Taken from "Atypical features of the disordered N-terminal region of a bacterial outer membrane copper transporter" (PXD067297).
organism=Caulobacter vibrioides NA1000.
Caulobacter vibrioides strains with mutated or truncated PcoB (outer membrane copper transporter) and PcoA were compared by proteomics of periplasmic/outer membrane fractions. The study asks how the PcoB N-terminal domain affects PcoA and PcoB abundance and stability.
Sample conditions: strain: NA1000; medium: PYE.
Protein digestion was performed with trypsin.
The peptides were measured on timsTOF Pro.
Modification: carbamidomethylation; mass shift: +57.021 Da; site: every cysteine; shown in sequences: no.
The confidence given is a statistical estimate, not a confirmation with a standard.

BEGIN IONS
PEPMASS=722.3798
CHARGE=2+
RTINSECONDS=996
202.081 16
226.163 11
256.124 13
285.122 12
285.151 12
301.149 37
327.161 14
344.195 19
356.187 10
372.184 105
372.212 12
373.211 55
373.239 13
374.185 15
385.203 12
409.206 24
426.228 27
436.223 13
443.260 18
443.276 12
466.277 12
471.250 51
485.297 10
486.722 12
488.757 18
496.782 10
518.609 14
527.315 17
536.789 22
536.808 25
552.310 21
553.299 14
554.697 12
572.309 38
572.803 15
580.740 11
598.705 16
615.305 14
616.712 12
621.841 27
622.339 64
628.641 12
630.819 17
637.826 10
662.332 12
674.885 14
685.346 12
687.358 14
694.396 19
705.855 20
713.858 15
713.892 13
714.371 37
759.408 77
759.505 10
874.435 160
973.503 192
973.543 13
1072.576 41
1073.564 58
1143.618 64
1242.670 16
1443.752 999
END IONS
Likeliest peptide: SNVAVVDSNGKPTR 0.90
Mods: none
Monoisotopic mass: 1442.7478 Da
Cleavages seen: 6 of 13
Source protein: Large ribosomal subunit protein uL24 (rplX, B8H4E5)
Organism: Caulobacter vibrioides
Measured neutral mass: 1442.745 Da
Stretches of unproven order: S1-N2, S8-R14
Interpreted peaks: 202.081 = b2 | 301.149 = b3 | 356.187 = y3-NH3 | 372.184 = b4 | 443.260 = a5 | 471.250 = b5 | 536.789 = y10++ | 552.310 = b6-H2O | 553.299 = b6-NH3 | 572.309 = y11++ | 621.841 = y12++ | 685.346 = b7 | 713.858 = p-NH3++ | 759.408 = y7 | 874.435 = y8 | 973.503 = y9 | 1072.576 = y10 | 1143.618 = y11 | 1242.670 = y12 | 1443.752 = p